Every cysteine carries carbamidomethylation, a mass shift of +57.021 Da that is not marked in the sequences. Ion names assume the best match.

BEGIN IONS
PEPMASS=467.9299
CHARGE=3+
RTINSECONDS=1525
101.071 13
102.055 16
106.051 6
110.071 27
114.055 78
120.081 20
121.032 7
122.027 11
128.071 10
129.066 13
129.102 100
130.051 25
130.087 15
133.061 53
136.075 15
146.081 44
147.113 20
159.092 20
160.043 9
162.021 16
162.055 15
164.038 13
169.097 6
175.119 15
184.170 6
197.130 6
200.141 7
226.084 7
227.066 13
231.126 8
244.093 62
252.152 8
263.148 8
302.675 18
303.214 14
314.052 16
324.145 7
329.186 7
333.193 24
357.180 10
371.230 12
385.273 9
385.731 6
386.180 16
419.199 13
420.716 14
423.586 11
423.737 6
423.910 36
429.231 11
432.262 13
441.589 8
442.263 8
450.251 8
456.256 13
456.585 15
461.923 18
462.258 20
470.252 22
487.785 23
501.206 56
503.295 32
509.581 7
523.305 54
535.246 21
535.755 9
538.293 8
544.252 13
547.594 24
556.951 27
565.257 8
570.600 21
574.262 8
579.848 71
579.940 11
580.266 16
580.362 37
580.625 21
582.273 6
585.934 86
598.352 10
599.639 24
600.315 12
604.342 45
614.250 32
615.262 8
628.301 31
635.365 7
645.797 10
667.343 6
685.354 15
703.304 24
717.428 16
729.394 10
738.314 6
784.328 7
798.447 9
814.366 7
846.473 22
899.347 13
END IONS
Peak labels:
mz,ion
175.119,y1 +R
303.214,y2 +K
432.262,y3 +E
503.295,y4 +A
252.152,y4(2+)
604.342,y5 +T
302.675,y5(2+)
717.428,y6 +L
846.473,y7 +E
423.737,y7(2+)
487.785,y8(2+) +K
523.305,y9(2+) +A
579.848,y10(2+) +L
244.093,b2 +DQ
357.180,b3 +L
685.354,b6 +AKE
798.447,b7 +L
450.251,b8(2+) +T
635.365,y11-17(2+)
226.084,b2-18
227.066,b2-17
538.293,b5-18
667.343,b6-18
329.186,a3
461.923,parent-18(3+)
462.258,parent-17(3+)
371.230,internal KEL
101.071,imm. Q
102.055,imm. E
Suggested sequence: DQLAKELTAEKR
How sure: 99%
Lower-ranked matches: none close
Modified residues: none | Elemental formula: C59H104N18O21 | Calculated monoisotopic mass: 1400.7623 Da | Intensity explained: 30% | Bond coverage: 10 of 11 | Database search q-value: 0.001 | Source protein: Chromogranin-A (CHGA, P10645) | Taxon: Homo sapiens | Measured neutral mass: 1400.768 Da | Residues whose order the peaks leave open: D1-Q2

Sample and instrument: Sample from Homo sapiens. Recorded for this sample: genotype: CPE knockout. The peptides went into the measurement without being digested by a protease. The instrument used was Orbitrap Exploris 480.